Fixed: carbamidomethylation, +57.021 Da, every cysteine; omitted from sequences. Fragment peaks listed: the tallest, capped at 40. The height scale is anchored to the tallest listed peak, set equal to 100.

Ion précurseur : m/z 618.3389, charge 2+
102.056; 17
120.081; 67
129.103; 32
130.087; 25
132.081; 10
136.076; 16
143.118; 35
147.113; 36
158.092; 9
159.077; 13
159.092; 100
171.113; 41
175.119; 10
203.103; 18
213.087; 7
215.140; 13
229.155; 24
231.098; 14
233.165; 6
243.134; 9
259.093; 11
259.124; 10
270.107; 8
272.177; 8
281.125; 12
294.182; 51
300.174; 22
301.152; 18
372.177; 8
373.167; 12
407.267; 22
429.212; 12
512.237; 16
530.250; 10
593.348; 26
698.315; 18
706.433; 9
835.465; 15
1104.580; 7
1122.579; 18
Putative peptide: IGTEELWLFK
Estimated probability: 99%
Formula: C60H90N12O16; Cleavages seen: 8 of 9; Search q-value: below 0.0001; Protein match: 4-alpha-glucanotransferase (HMPREF9195_00894, A0AA87NV42); Residues the ladder does not order: T3-E4
Peak identities: {"E immonium": 102.056, "F immonium": 120.081, "y(1)-H2O": 129.103, "y(1)-NH3": 130.087, "a(2)": 143.118, "y(1)": 147.113, "int. GT": 159.077, "W immonium": 159.092, "b(2)": 171.113, "int. TE-CO": 203.103, "int. TE-H2O": 213.087, "int. EL-CO": 215.140, "int. TE": 231.098, "int. EL": 243.134, "int. EE": 259.093, "int. LW-CO": 272.177, "y(2)": 294.182, "int. LW": 300.174, "int. EEL": 372.177, "y(3)": 407.267, "int. ELW": 429.212, "b(5)-H2O": 512.237, "b(5)": 530.250, "y(4)": 593.348, "y(5)": 706.433, "y(6)": 835.465, "y(9)-H2O": 1104.580, "y(9)": 1122.579}

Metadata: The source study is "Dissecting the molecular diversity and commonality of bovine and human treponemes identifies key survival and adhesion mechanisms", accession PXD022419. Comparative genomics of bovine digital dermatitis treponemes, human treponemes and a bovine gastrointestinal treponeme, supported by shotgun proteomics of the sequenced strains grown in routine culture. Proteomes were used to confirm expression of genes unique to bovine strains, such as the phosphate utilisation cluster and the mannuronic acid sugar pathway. The protease used was trypsin. Acquired on Q Exactive.